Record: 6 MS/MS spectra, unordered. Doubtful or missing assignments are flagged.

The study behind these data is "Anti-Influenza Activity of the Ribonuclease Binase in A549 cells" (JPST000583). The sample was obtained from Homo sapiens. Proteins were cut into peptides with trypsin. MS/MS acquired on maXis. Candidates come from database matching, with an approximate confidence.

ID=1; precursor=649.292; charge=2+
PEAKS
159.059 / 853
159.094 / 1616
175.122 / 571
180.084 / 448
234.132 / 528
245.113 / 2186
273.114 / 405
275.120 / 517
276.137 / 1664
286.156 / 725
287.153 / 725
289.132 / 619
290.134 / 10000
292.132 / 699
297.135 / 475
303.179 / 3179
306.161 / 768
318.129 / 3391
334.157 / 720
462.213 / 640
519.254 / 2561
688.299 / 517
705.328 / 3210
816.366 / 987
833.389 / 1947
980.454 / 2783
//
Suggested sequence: MWFQWSEQR
Confidence: confident
Runners-up: -
Molecular formula: C60H80N16O15S | Precursor neutral mass: 1296.569 Da
Matched peaks:
m/z 175.122: y1
m/z 303.179: y2
m/z 519.254: y4
m/z 705.328: y5
m/z 833.389: y6
m/z 980.454: y7
m/z 318.129: b2
m/z 286.156: y2-NH3
m/z 688.299: y5-NH3
m/z 816.366: y6-NH3
m/z 290.134: a2
m/z 276.137: internal FQ
m/z 306.161: internal WF-CO
m/z 334.157: internal WF
m/z 462.213: internal WFQ
m/z 159.094: immonium W

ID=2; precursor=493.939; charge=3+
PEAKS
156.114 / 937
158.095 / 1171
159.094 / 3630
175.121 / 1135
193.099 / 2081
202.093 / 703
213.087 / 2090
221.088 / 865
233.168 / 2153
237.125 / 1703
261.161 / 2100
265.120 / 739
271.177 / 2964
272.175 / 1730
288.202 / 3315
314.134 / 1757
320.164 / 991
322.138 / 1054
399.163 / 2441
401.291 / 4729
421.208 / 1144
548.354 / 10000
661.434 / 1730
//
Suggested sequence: VGYTPDWIFLLR
Confidence: confident
Runners-up: -
Molecular formula: C73H106N16O17 | Precursor neutral mass: 1478.795 Da
Matched peaks:
m/z 175.121: y1
m/z 288.202: y2
m/z 401.291: y3
m/z 548.354: y4
m/z 661.434: y5
m/z 320.164: b3
m/z 421.208: b4
m/z 158.095: y1-NH3
m/z 271.177: y2-NH3
m/z 213.087: internal PD
m/z 237.125: internal YT-CO
m/z 261.161: internal IF
m/z 265.120: internal YT
m/z 314.134: internal TPD
m/z 322.138: internal GYT
m/z 399.163: internal PDW
m/z 159.094: immonium W

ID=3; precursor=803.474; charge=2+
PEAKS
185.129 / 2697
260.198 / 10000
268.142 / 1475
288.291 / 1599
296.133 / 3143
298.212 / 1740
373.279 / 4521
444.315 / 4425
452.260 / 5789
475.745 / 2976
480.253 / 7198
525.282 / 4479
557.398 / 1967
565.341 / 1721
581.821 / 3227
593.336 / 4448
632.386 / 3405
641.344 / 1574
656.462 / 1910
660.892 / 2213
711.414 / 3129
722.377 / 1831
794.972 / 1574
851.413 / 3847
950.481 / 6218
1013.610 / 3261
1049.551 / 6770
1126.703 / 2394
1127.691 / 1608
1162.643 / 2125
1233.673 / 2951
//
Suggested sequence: ALTGHLEEVVLALLK
Confidence: confident
Runners-up: -
Molecular formula: C74H128N18O21 | Precursor neutral mass: 1604.933 Da
Matched peaks:
m/z 260.198: y2
m/z 373.279: y3
m/z 444.315: y4
m/z 557.398: y5
m/z 656.462: y6
m/z 1013.610: y9
m/z 1126.703: y10
m/z 632.386: y11^2+
m/z 660.892: y12^2+
m/z 711.414: y13^2+
m/z 185.129: b2
m/z 480.253: b5
m/z 593.336: b6
m/z 722.377: b7
m/z 851.413: b8
m/z 950.481: b9
m/z 475.745: b9^2+
m/z 1049.551: b10
m/z 525.282: b10^2+
m/z 1162.643: b11
m/z 581.821: b11^2+
m/z 1233.673: b12
m/z 452.260: a5
m/z 565.341: a6
m/z 794.972: prec-NH3^2+
m/z 296.133: internal TGH
m/z 298.212: internal LAL

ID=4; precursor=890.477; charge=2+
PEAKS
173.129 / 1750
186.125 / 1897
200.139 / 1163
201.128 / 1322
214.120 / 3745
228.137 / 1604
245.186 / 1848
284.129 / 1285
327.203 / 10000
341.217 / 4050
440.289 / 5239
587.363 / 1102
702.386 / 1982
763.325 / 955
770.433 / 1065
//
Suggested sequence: VQVLLHFFWNNHLL
Confidence: tentative
Runners-up: -
Precursor neutral mass: 1778.939 Da
Matched peaks:
m/z 245.186: y2
m/z 228.137: b2
m/z 327.203: b3
m/z 440.289: b4
m/z 200.139: a2
m/z 341.217: internal QVL

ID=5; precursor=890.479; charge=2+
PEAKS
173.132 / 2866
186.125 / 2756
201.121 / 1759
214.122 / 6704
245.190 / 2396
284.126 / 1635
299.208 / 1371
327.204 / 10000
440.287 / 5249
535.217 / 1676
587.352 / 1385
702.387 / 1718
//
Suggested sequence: unidentified
Precursor neutral mass: 1778.943 Da

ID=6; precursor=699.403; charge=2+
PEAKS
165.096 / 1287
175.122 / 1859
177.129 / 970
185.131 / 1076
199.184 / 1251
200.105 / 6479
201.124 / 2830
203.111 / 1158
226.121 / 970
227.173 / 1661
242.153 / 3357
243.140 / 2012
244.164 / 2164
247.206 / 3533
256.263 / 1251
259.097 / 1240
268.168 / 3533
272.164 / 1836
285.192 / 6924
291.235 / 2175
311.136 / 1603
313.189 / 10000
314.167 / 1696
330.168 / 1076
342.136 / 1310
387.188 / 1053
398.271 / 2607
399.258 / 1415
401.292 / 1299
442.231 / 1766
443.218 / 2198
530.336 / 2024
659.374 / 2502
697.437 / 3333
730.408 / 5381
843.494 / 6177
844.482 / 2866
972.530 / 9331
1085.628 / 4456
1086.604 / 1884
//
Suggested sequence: unidentified
Precursor neutral mass: 1396.791 Da